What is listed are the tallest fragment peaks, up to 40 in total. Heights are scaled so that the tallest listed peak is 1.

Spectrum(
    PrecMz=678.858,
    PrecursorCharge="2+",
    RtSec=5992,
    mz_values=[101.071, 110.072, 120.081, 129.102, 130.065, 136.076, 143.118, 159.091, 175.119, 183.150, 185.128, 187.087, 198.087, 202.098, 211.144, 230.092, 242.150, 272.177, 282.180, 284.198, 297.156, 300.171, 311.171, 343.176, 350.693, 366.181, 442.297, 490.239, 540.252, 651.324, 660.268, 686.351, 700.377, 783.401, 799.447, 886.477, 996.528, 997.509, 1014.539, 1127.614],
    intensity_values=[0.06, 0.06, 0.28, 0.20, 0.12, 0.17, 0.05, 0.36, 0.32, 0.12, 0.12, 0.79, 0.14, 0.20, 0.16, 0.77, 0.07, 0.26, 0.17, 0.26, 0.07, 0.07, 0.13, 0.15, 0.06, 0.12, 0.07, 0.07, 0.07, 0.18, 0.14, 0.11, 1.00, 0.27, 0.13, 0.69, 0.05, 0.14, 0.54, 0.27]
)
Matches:
#1 (+43.01)-WIQSVPIWER	confident
Share of listed intensity explained: 62%
From protein: Sulfotransferase 2A1 (SULT2A1, Q06520)
Residues: 65-74
Measured neutral mass: 1355.701 Da
Matched peaks:
mz,ion
175.119,y1
490.239,y3
700.377,y5
350.693,y5 2+
799.447,y6
886.477,y7
1014.539,y8
1127.614,y9
230.092,b1
343.176,b2
996.528,y8-H2O
997.509,y8-NH3
540.252,b4-H2O
202.098,a1
183.150,int(PI-CO)
211.144,int(PI)
242.150,int(IQ)
272.177,int(IW-CO)
300.171,int(IW)
101.071,imm. Q
159.091,imm. W

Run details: Sample: Homo sapiens. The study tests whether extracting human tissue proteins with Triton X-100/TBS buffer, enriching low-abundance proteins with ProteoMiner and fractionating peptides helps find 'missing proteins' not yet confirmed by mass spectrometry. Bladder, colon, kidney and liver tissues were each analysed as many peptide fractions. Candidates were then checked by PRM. Sample details: material: liver tissue; method: LC-MS/MS, Q Exactive HF. Cleaved with trypsin. Precursor fragmentation: HCD.